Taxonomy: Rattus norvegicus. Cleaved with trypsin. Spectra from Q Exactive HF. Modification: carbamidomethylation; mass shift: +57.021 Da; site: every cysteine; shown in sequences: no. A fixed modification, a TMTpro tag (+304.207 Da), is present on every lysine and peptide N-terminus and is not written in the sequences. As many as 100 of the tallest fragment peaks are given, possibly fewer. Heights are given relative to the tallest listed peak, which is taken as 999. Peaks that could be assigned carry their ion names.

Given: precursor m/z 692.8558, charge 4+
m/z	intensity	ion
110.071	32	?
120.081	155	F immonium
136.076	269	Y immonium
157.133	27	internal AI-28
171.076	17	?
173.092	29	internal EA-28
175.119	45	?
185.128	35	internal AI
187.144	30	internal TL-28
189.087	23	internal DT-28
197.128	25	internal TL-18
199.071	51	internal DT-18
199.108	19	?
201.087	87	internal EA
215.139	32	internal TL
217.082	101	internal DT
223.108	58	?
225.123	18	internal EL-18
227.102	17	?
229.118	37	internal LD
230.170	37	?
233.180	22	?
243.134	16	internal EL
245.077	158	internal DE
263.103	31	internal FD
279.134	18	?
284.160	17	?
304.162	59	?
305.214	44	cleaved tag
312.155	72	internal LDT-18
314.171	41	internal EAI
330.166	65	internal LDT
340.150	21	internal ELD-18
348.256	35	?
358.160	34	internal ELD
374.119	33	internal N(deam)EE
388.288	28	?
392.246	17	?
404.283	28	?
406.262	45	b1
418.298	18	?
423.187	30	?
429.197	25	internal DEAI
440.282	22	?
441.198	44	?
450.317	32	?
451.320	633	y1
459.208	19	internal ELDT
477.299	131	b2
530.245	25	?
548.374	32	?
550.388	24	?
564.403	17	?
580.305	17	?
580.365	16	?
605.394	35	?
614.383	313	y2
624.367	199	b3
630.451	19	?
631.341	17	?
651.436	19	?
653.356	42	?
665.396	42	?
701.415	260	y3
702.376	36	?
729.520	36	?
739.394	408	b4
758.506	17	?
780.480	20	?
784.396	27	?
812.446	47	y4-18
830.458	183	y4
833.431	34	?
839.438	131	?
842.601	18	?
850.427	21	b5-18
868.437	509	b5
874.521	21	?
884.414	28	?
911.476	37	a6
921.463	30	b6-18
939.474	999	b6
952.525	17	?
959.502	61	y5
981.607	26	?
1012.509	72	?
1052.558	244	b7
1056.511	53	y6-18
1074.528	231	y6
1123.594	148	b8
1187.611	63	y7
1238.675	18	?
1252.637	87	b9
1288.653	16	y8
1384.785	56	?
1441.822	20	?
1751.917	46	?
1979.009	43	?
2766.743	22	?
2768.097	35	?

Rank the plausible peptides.
TAFDEAIAELDTLN(deam)EESYK (99%)

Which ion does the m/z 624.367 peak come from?
The ion b3 accounts for m/z 624.367: the first 3 residues (TAF), charge 1+.

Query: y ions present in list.
y1, y2, y3, y4, y5, y6, y7 and y8.

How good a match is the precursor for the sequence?
Theoretical m/z 692.8557; mass error +0.1 ppm.

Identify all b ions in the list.
b1, b2, b3, b4, b5, b6, b7, b8 and b9.